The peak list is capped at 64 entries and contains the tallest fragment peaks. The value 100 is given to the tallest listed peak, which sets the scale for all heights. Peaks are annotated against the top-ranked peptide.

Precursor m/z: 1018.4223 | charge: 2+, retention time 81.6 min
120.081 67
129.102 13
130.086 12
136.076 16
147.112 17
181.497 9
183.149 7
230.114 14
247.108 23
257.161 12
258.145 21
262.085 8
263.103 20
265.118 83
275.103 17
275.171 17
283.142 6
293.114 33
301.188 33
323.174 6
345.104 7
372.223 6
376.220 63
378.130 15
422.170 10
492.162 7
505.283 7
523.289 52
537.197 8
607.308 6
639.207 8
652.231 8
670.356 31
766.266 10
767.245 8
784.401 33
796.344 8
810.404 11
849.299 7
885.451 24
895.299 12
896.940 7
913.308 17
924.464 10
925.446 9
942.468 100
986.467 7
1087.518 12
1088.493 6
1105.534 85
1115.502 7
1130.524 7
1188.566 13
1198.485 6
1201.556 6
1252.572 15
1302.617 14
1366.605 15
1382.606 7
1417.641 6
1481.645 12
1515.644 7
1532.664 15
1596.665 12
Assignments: 147.112 [y1], 275.171 [y2], 376.220 [y3], 523.289 [y4], 670.356 [y5], 784.401 [y6], 885.451 [y7], 942.468 [y8], 1105.534 [y9], 1252.572 [y10], 1366.605 [y11], 1481.645 [y12], 1596.665 [y13], 293.114 [b2], 129.102 [y1-H2O], 130.086 [y1-NH3], 257.161 [y2-H2O], 258.145 [y2-NH3], 505.283 [y4-H2O], 924.464 [y8-H2O], 925.446 [y8-NH3], 1087.518 [y9-H2O], 1188.566 [y10-CH4SO], 1302.617 [y11-CH4SO], 1417.641 [y12-CH4SO], 1532.664 [y13-CH4SO], 275.103 [b2-H2O], 422.170 [b3-H2O], 537.197 [b4-H2O], 652.231 [b5-H2O], 766.266 [b6-H2O], 767.245 [b6-NH3], 913.308 [b7-H2O], 265.118 [a2], 230.114 [int TQ], 262.085 [int NM[Oxidation]], 263.103 [int FD], 345.104 [int DDN], 378.130 [int FDD], 120.081 [imm(F)], 136.076 [imm(Y)]
Candidate peptides: {"EYFDDNM[Oxidation]YGTNFFTQK": "99%"}
Modifications: oxidation on M7
Chemical formula: C92H122N20O31S
Theoretical neutral mass: 2034.8306 Da
Mass error: -0.3 ppm
Intensity explained: 82%
Organism: Pisum sativum
Observed mass: 2034.830 Da
Residues the ladder does not order: E1-Y2

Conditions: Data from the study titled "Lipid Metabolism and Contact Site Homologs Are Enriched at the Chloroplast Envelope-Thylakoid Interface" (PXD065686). Biological source: Lathyrus oleraceus. The sample: material: chloroplast membrane fraction; extract: sucrose gradient membrane fraction, in-gel tryptic digest. Enzyme: trypsin. For these measurements the instrument was Orbitrap Eclipse.